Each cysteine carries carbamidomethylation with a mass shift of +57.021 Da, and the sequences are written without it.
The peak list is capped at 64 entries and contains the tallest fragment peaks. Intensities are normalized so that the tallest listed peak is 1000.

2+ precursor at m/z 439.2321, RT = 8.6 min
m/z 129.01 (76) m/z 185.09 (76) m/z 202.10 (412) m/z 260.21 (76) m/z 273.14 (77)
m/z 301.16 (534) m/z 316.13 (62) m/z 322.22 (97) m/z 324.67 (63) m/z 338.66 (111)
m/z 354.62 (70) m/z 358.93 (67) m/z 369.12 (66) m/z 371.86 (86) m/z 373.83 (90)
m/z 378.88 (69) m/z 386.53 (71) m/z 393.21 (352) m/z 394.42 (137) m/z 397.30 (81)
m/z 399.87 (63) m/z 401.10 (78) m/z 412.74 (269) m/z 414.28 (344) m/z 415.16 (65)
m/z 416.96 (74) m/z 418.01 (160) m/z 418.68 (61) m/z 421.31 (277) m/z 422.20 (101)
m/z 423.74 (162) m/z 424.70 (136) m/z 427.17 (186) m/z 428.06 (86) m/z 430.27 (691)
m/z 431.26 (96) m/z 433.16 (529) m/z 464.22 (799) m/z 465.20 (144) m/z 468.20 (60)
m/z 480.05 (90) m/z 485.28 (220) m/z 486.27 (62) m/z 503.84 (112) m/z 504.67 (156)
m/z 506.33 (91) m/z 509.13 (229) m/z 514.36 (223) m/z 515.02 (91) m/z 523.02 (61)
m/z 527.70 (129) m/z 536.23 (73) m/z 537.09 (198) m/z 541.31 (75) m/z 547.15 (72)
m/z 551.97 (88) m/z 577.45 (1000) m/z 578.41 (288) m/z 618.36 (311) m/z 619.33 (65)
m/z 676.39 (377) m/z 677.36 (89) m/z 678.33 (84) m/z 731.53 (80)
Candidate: SNVLAAM(ox)R
Chance of being right: 0.99
Alternatives: n/a
Modifications: oxidation on M7; Precursor error: +1.0 ppm; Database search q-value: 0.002; Protein match: Large ribosomal subunit protein eL36 (RPL36, Q9Y3U8); Protein positions: 91-98; Termini: one end was not made by the enzyme; Residues whose order the peaks leave open: S1-N2, M7-R8
What each peak is: y2 = 322.22, y3 = 393.21, y4 = 464.22, y5 = 577.45, y6 = 676.39, y6++ = 338.66, b2 = 202.10, b3 = 301.16, b4 = 414.28, b5 = 485.28, b2-NH3 = 185.09, b4-NH3 = 397.30, b5-NH3 = 468.20, a3 = 273.14, p-H2O++ = 430.27, b4 isotope = 415.16, y4 isotope = 465.20, b5 isotope = 486.27, y5 isotope = 578.41, y6 isotope = 677.36

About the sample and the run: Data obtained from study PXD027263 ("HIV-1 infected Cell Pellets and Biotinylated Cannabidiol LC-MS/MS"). Taxon: Homo sapiens. Sample details: strain: U1 (HIV-1 infected promonocytic cell line); material: cell lysate, PMA-differentiated monocyte-derived macrophages; treatment: D-biotin (control bait); extract: streptavidin pull-down, low salt wash (TNE50 + 0.1% NP40). The peptides come from proteins digested with trypsin. Mass spectrometer Orbitrap Fusion, fragmentation CID. Low-resolution MS/MS; allow 0.5 m/z on fragment masses.